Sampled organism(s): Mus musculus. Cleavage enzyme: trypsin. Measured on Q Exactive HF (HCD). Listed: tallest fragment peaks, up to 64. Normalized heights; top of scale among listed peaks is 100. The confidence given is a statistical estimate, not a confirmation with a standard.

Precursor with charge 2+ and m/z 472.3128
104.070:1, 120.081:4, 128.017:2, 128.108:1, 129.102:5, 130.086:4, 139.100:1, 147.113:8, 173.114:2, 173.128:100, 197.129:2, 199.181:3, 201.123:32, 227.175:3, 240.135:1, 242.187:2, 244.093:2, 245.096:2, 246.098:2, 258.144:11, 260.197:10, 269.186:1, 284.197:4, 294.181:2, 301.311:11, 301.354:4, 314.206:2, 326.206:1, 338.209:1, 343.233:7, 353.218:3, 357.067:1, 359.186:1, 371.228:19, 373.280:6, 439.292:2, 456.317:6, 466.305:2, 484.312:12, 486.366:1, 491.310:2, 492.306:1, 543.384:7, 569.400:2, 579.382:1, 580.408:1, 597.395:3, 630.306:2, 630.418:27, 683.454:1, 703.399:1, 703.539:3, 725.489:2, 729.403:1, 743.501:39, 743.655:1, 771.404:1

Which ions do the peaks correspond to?
147.113: y1 +K | 260.197: y2 +I | 373.280: y3 +L | 486.366: y4 +L | 543.384: y5 +G | 630.418: y6 +S | 743.501: y7 +L | 201.123: b2 +SL | 314.206: b3 +L | 129.102: y1-H2O | 130.086: y1-NH3 | 242.187: y2-H2O | 725.489: y7-H2O | 173.128: a2 | 199.181: internal LL-CO | 227.175: internal LL | 240.135: internal LSG-H2O | 258.144: internal LSG | 284.197: internal GLL | 371.228: internal LLSG

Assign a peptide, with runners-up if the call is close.
SLLSGLLIK
Chance of being right: 0.98